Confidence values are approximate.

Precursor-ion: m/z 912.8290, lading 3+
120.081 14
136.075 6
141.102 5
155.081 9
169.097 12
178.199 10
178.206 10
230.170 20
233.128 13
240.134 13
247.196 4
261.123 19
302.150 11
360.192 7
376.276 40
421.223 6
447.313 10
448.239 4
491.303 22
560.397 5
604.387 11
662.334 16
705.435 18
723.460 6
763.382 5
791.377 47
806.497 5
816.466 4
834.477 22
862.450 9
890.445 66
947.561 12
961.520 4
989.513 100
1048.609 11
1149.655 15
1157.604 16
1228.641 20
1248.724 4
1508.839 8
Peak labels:
y1+ +K(tmt): 376.28
y2+ +D: 491.30
y3+ +L: 604.39
y4+ +T: 705.44
y5+ +E: 834.48
y6+ +L: 947.56
y7+ +T: 1048.61
y8+ +T: 1149.66
y9+ +V: 1248.72
y11+ +PY: 1508.84
b1+ +(tmt)-W(diox): 448.24
b3+ +VD: 662.33
b4+ +E: 791.38
b5+ +V: 890.45
b6+ +V: 989.51
b8+ +PA: 1157.60
b9+ +A: 1228.64
y5-H2O+: 816.47
a4+: 763.38
a5+: 862.45
a6+: 961.52
internal PA-CO: 141.10
internal PA: 169.10
internal PY-CO: 233.13
internal PAA: 240.13
internal PY: 261.12
internal PYV: 360.19
imm(Y): 136.08
tag ion: 230.17
Best match: (tmt)-W(diox)VDEVVPAAPYVTTLETLDK(tmt) [90%]
PTMs: a TMT 6/10/11-plex tag on the N-terminus, dioxidation on W1 and a TMT 6/10/11-plex tag on K20; Chemical formula: C120[13C]8H200N24[15N]2O39; Theoretical neutral mass: 2735.4675 Da; Error: -0.9 ppm; Explained intensity: 86%; Cleavages seen: 16 of 19; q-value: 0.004; Measured neutral mass: 2735.465 Da

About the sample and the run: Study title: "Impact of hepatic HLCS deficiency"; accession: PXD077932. Source species: Mus musculus. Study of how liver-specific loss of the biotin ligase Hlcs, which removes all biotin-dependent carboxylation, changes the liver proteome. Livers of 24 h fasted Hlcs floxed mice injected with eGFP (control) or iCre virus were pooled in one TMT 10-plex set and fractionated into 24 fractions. Peptides were generated by digestion with trypsin. The spectra come from Orbitrap Fusion Lumos, and fragmentation was by HCD.